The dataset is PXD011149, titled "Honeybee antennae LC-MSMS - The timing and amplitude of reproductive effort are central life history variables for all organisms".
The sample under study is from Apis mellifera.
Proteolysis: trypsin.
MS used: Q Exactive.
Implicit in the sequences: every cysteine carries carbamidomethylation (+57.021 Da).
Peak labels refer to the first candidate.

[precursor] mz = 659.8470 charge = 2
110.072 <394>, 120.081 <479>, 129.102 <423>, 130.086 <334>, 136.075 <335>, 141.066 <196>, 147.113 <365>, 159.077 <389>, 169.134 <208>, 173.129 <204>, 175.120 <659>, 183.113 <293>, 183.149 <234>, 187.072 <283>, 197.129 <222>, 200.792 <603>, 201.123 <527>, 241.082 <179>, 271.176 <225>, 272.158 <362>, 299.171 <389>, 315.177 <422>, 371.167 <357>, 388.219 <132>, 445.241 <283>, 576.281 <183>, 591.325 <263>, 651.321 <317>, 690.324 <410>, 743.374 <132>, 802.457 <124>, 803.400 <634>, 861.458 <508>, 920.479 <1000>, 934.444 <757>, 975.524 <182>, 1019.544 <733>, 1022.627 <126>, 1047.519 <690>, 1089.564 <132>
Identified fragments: y1 = 147.113; y4 = 388.219; y5 = 445.241; y6 = 576.281; y7 = 690.324; y8 = 803.400; y9 = 934.444; b2 = 159.077; b3 = 272.158; y1-H2O = 129.102; y1-NH3 = 130.086; b2-H2O = 141.066
Top candidate: TGILMLNMGGPSK
ID confidence: 0.99
Molecular formula: C56H99N15O17S2
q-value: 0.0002
Taxon: Apis mellifera
Neutral mass: 1317.679 Da